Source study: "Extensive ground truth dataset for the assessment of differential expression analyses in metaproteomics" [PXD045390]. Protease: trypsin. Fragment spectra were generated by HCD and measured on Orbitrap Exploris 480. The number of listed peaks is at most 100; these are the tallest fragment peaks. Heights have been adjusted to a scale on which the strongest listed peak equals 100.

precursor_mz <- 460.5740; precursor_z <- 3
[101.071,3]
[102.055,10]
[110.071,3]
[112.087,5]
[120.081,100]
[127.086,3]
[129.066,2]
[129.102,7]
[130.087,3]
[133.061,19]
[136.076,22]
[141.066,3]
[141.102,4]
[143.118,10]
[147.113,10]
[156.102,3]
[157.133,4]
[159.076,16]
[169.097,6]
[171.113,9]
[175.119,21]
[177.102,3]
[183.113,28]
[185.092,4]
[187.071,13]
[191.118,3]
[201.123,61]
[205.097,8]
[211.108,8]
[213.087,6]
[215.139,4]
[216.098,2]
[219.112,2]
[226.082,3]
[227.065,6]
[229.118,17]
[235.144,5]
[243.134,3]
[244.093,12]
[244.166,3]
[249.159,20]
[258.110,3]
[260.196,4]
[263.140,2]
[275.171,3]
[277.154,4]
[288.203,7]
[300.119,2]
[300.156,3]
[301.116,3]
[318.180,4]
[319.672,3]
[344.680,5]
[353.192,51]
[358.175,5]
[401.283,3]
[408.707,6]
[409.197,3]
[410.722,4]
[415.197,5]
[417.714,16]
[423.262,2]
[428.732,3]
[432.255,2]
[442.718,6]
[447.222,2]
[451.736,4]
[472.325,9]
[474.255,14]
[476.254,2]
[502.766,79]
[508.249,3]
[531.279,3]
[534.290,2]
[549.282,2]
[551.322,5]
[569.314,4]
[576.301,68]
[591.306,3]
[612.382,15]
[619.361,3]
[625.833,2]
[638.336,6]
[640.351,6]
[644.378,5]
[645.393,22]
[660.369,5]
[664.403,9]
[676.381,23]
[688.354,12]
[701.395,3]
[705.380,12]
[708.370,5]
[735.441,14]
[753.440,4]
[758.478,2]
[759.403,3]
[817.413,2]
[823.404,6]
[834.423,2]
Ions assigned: y1+ +R (175.119), y6+ (705.380), y6++ (353.192), y7+ +E (834.423), y7++ (417.714), y8++ +L (474.255), y9++ +G (502.766), y10++ +F (576.301), y11++ +V (625.833), b2+ +EV (229.118), y6-NH3+ (688.354), y6-NH3++ (344.680), y7-H2O++ (408.707), y7-NH3++ (409.197), b2-H2O+ (211.108), b3-H2O+ (358.175), b4-H2O+ (415.197), a1+ (102.055), a2+ (201.123), int GL-CO (143.118), int GL (171.113), int FG-CO (177.102), int FG (205.097), int LE-CO (215.139), int LE (243.134), int GLE (300.156), int FGL (318.180), int FGLE (447.222), R-NH3 immonium (112.087), F immonium (120.081), Y immonium (136.076)
Peptide call: EVFGLEPGGYRR (0.99)
Theoretical neutral mass: 1378.6993 Da
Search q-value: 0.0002
Neutral mass: 1378.700 Da
Order taken from the database: P7-R11
Apparently also in the isolation window: DQGM(ox)AILR (2+, m/z 460.24): b2+ (244.093), y2+ (288.203), b3+ (301.116), y4+ (472.325), y5+ (619.361), y6+ (676.381)